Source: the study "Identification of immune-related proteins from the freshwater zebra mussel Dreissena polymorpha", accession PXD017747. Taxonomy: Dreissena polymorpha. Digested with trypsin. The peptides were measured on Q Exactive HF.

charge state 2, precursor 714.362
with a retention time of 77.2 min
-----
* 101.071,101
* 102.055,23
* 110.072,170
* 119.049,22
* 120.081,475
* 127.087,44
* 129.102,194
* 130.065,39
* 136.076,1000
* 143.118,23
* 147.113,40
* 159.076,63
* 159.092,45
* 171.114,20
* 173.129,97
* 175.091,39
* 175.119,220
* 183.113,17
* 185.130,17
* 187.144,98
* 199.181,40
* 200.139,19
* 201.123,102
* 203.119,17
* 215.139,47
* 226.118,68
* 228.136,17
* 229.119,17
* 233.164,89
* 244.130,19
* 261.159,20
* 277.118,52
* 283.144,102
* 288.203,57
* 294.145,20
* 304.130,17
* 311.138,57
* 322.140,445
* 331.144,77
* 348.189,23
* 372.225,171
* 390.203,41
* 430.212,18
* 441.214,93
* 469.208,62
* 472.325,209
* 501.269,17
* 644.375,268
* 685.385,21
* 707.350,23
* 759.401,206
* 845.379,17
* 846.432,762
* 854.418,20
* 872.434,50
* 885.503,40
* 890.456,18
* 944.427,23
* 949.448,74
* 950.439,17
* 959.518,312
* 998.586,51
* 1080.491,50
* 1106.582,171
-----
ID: TGYFISDGDALLR (0.99)
Modifications: none; Elemental formula: C64H98N16O21; Explained intensity: 72%; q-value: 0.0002; Protein: Sushi, von Willebrand factor type A, EGF and pentraxin domain-containing protein 1 (DPMN_082738, A0A9D3Y9T2); Protein positions: 2995-3007; Measured neutral mass: 1426.709 Da; Order taken from the database: T1-G2, G8-D9, A10-L11
Fragment assignments: 120.08 [imm(F)], 136.08 [imm(Y)], 159.08 [b2], 173.13 [internal IS-CO], 175.12 [y1], 183.11 [internal IS-H2O], 185.13 [internal AL], 201.12 [internal IS], 233.16 [internal FI-CO], 261.16 [internal FI], 283.14 [internal YF-CO], 288.20 [y2], 294.15 [a3], 304.13 [b3-H2O], 311.14 [internal YF], 322.14 [b3], 348.19 [internal FIS], 441.21 [a4], 469.21 [b4], 472.33 [y4], 644.38 [y6], 759.40 [y7], 846.43 [y8], 959.52 [y9], 1106.58 [y10]